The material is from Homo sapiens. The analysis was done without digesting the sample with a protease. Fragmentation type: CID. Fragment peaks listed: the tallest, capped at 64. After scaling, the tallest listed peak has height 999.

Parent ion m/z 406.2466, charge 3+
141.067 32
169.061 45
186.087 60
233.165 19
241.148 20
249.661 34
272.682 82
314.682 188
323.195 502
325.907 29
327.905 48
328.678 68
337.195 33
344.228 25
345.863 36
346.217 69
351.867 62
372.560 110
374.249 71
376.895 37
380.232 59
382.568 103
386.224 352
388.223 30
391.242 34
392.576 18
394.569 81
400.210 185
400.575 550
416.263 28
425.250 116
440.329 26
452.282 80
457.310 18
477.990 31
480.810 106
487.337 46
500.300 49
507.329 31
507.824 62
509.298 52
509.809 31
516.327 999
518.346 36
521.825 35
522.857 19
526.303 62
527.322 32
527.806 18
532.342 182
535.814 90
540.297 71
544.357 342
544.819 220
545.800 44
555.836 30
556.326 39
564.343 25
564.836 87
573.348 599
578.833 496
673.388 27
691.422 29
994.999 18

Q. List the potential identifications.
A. ANARLFGIRAK (confidence 99%)

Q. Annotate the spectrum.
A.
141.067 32 n/a
169.061 45 b2-NH3
186.087 60 b2
233.165 19 n/a
241.148 20 n/a
249.661 34 n/a
272.682 82 y5++
314.682 188 n/a
323.195 502 n/a
325.907 29 n/a
327.905 48 n/a
328.678 68 b6-NH3++
337.195 33 b6++
344.228 25 n/a
345.863 36 n/a
346.217 69 y6++
351.867 62 n/a
372.560 110 n/a
374.249 71 y3
376.895 37 n/a
380.232 59 n/a
382.568 103 y10+++
386.224 352 n/a
388.223 30 n/a
391.242 34 n/a
392.576 18 n/a
394.569 81 n/a
400.210 185 n/a
400.575 550 precursor-NH3+++
416.263 28 n/a
425.250 116 n/a
440.329 26 n/a
452.282 80 n/a
457.310 18 n/a
477.990 31 n/a
480.810 106 y8++
487.337 46 y4
500.300 49 b9++
507.329 31 n/a
507.824 62 y9-NH3++
509.298 52 n/a
509.809 31 n/a
516.327 999 y9++
518.346 36 n/a
521.825 35 n/a
522.857 19 n/a
526.303 62 b5
527.322 32 y5-NH3
527.806 18 n/a
532.342 182 n/a
535.814 90 b10++
540.297 71 n/a
544.357 342 y5
544.819 220 n/a
545.800 44 n/a
555.836 30 n/a
556.326 39 n/a
564.343 25 n/a
564.836 87 y10-NH3++
573.348 599 y10++
578.833 496 n/a
673.388 27 b6
691.422 29 y6
994.999 18 n/a